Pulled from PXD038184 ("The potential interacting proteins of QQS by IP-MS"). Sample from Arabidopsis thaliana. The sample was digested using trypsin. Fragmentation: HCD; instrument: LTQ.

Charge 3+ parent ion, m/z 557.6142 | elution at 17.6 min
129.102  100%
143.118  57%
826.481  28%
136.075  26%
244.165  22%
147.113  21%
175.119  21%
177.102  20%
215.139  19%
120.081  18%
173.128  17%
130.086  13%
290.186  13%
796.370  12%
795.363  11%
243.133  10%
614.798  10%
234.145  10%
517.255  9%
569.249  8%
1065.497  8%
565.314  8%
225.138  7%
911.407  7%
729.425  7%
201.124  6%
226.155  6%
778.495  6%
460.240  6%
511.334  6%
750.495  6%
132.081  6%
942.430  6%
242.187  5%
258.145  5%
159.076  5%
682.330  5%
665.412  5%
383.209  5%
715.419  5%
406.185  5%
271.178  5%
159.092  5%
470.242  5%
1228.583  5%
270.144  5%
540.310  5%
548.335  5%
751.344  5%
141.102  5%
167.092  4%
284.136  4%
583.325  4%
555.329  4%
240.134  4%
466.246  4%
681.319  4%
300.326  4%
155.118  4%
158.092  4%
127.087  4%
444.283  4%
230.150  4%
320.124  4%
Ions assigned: y1+ +K = 147.113, y4+ +PSE = 460.240, y10+ = 1228.583, y10++ = 614.798, b2+ +LE = 243.133, y1-H2O+ = 129.102, y1-NH3+ = 130.086, y2-H2O+ = 258.145, b9-H2O+ = 1065.497, a2+ = 215.139, imm F = 120.081, imm Y = 136.075
ID: LESIYGSFE(+57.02)KPSEK (0.30)
Measured neutral mass: 1669.821 Da